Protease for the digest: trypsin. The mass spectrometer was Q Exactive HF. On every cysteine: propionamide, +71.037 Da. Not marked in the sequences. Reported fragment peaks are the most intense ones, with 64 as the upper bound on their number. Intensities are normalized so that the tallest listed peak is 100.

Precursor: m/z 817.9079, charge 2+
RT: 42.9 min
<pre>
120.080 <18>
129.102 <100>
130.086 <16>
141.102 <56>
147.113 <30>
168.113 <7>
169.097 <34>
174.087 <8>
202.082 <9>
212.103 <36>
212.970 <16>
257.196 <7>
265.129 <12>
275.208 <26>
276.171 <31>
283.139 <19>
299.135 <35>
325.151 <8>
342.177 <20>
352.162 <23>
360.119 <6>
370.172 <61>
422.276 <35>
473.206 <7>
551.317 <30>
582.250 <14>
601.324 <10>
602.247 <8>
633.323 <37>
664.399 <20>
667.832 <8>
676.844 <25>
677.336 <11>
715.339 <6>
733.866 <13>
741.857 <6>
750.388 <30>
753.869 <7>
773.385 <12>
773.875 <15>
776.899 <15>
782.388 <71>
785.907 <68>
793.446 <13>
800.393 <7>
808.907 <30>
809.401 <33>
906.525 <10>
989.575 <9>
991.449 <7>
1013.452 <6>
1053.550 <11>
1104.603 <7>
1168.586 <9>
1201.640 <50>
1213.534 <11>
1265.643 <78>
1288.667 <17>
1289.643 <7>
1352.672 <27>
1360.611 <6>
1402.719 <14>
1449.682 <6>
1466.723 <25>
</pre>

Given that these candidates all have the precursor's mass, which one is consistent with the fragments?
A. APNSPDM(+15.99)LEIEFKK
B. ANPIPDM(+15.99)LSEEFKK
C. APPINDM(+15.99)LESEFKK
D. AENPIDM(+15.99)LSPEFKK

Choice A (APNSPDM(+15.99)LEIEFKK).

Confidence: 0.99
Assignments:
120.08  immonium F
129.10  y1-H2O
130.09  y1-NH3
141.10  a2
147.11  y1
169.10  b2
174.09  internal NS-CO
202.08  internal NS
212.10  internal PN
257.20  y2-H2O
265.13  b3-H2O
275.21  y2
276.17  internal FK
283.14  b3
299.14  internal PNS
342.18  a4
352.16  b4-H2O
360.12  internal PDM(+15.99)
370.17  b4
422.28  y3
473.21  internal PDM(+15.99)L
551.32  y4
582.25  b6
601.32  y10-CH4SO^2+
602.25  internal PDM(+15.99)LE
633.32  y10^2+
664.40  y5
667.83  y11-H2O^2+
676.84  y11^2+
733.87  y12^2+
750.39  y13-CH4SO^2+
773.39  y13-H2O^2+
773.88  y13-NH3^2+
782.39  y13^2+
785.91  p-CH4SO^2+
793.45  y6
808.91  p-H2O^2+
809.40  p-NH3^2+
906.53  y7
1053.55  y8
1168.59  y9
1201.64  y10-CH4SO
1213.53  b11
1265.64  y10
1352.67  y11
1360.61  b12
1402.72  y12-CH4SO
1449.68  y12-NH3
1466.72  y12